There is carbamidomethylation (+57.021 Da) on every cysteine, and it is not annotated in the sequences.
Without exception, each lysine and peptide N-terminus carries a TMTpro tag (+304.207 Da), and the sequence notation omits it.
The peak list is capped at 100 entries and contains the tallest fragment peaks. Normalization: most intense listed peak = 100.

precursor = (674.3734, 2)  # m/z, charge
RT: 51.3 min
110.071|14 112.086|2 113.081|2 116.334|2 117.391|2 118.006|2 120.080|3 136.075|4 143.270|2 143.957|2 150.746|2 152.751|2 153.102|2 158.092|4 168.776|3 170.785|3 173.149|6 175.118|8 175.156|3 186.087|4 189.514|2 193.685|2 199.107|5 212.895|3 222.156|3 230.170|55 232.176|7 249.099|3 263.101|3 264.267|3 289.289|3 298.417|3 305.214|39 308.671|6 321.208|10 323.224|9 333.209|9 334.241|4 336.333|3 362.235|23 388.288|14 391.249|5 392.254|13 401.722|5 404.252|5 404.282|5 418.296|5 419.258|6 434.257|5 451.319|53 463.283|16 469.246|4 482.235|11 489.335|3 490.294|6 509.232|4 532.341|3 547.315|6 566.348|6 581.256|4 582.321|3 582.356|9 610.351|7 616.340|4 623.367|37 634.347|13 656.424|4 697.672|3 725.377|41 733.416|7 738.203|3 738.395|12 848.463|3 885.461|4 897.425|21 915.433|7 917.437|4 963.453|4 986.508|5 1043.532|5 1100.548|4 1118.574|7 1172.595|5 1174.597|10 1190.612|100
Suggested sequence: GTFDGDK
Reliability: 99%
Molecular formula: C47[13C]14H96N10[15N]4O19
Theoretical neutral mass: 1346.7327 Da
Intensity explained: 36%
Bond coverage: 6 of 6
Observed mass: 1346.732 Da
Residues the ladder does not order: none
Annotated peaks:
- 120.08: F immonium
- 305.21: tag ion
- 334.24: a1
- 362.24: b1
- 451.32: y1
- 463.28: b2
- 566.35: y2
- 582.36: a3
- 610.35: b3
- 623.37: y3
- 725.38: b4
- 738.40: y4
- 885.46: y5
- 897.43: b6
- 986.51: y6

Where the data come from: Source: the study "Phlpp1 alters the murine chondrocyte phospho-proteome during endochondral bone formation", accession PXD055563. Taxonomy: Mus musculus. Digest: trypsin. The instrument in this experiment was Orbitrap Fusion Lumos.